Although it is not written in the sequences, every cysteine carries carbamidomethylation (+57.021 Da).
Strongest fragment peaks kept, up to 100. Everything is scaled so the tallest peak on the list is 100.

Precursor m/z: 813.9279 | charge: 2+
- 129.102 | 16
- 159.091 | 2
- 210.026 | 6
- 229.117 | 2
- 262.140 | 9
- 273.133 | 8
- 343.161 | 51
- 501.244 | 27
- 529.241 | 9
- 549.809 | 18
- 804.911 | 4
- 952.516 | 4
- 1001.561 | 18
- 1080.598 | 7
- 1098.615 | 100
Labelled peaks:
129.102: y1-H2O
159.091: Imm-W
229.117: b2
262.140: y2
343.161: b3
501.244: a4
529.241: b4
549.809: y10^2
1001.561: y9
1080.598: y10-H2O
1098.615: y10
Candidate peptides:
- LDNWPPASLKKDDK [90%]
Mods: none
Calculated monoisotopic mass: 1625.8413 Da
Cleavages seen: 5 of 13
Taxon: Pseudomonas putida
Precursor neutral mass: 1625.841 Da

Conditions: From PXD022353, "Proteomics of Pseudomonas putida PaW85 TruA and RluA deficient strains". The sample was sourced from Pseudomonas putida KT2440. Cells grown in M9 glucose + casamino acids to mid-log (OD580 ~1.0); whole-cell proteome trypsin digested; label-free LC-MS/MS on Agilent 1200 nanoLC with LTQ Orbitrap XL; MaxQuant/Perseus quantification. Sample details: strain: PaW85 (KT2440 isogenic); material: whole cells; genotype: wild type; medium: M9 glucose + casamino acids; time: mid-log phase. Protease: trypsin. Mass spectrometer used: LTQ Orbitrap XL.